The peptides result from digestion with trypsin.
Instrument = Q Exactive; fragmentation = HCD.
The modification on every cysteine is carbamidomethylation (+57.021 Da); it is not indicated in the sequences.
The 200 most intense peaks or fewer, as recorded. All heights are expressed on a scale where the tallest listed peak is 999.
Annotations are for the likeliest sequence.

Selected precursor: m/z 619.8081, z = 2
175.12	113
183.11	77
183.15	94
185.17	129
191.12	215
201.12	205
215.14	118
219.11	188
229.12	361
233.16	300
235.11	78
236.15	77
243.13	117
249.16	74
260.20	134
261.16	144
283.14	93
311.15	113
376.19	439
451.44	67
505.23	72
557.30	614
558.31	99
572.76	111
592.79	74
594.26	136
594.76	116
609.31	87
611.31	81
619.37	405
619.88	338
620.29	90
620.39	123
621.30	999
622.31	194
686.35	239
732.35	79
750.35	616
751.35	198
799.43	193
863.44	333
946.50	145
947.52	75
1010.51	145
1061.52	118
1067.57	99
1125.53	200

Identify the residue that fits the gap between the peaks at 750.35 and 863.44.
Difference 113.09, in line with leucine or isoleucine (L/I) (residue mass 113.08).

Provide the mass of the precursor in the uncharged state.
Applying (m/z − 1.00728) × 2 yields 1237.602 Da.

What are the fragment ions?
y1 175.12, a2 201.12, b2 229.12, y5²⁺ 311.15, b3 376.19, int(DFLE) 505.23, y5-CH4SO 557.30, y5-CH4SO iso1 558.31, y6-CH4SO 686.35, y6 750.35, y6 iso1 751.35, y7-CH4SO 799.43, y7 863.44, y8-CH4SO 946.50, y8 1010.51, y9-CH4SO 1061.52, y9 1125.53

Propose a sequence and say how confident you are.
LDFLEPM[+15.9949]TTR - 0.99

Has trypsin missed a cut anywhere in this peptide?
Missed cleavages: none.

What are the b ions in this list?
b2 and b3.

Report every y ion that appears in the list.
y1, y5, y6, y7, y8 and y9.